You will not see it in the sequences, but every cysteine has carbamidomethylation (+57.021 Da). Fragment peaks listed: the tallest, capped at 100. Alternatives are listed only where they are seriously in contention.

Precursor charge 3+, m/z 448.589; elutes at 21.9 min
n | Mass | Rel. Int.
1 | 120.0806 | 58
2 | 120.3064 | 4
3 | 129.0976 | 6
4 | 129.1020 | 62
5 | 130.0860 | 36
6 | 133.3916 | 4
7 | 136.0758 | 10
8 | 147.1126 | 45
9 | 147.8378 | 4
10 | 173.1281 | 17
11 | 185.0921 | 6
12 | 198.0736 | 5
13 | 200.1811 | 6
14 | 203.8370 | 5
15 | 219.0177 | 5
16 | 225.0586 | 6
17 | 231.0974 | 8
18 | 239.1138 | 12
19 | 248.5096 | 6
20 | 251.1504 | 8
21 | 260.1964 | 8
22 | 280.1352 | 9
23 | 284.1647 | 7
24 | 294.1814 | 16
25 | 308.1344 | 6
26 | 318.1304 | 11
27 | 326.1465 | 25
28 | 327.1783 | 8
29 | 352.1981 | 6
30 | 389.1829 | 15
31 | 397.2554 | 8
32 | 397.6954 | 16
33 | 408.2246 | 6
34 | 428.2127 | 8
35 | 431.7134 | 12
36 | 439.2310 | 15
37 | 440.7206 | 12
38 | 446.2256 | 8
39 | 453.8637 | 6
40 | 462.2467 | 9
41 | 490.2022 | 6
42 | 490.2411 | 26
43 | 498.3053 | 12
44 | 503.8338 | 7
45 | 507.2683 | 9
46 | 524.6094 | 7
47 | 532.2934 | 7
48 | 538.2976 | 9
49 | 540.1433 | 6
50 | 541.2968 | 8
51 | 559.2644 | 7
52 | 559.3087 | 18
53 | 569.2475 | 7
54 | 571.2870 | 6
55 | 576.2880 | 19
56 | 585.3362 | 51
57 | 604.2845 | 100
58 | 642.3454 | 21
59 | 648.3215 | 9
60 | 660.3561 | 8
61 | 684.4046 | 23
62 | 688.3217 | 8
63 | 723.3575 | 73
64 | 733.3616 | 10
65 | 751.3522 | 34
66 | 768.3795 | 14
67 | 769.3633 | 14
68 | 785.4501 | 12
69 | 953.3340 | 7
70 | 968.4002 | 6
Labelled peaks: 147.1126 y(1)+ +K | 260.1964 y(2)+ +L | 397.2554 y(3)+ +H | 498.3053 y(4)+ +T | 585.3362 y(5)+ +S | 684.4046 y(6)+ +V | 785.4501 y(7)+ +T | 446.2256 b(4)+ | 559.3087 b(5)+ +L | 660.3561 b(6)+ +T | 129.1020 y(1)-H2O+ | 130.0860 y(1)-NH3+ | 284.1647 y(5)-H2O++ | 428.2127 b(4)-H2O+ | 541.2968 b(5)-H2O+ | 642.3454 b(6)-H2O+ | 308.1344 internal-STH-H2O | 318.1304 internal-TES | 326.1465 internal-STH | 352.1981 internal-THL | 439.2310 internal-STHL
Interpretation: KTESLTVSTHLK
Posterior probability: 99%
Modified residues: none
Elemental formula: C58H102N16O20
Theoretical neutral mass: 1342.7456 Da
Explained intensity: 37%
Bond coverage: 8 of 11
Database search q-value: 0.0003
Protein: YD repeat protein (Fjoh_0606, A5FMC0)
Protein positions: 2880-2891
Protein's organism: Flavobacterium johnsoniae
Neutral mass: 1342.745 Da

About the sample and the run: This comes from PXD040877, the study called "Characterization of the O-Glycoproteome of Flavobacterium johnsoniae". The sample derives from Flavobacterium johnsoniae UW101. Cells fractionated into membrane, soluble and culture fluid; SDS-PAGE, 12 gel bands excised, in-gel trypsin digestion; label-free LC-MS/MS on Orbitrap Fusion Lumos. Sample conditions: strain: UW101; extract: SDS-PAGE gel bands, trypsin digest. The peptides result from digestion with trypsin. Instrument used: Orbitrap Fusion Lumos.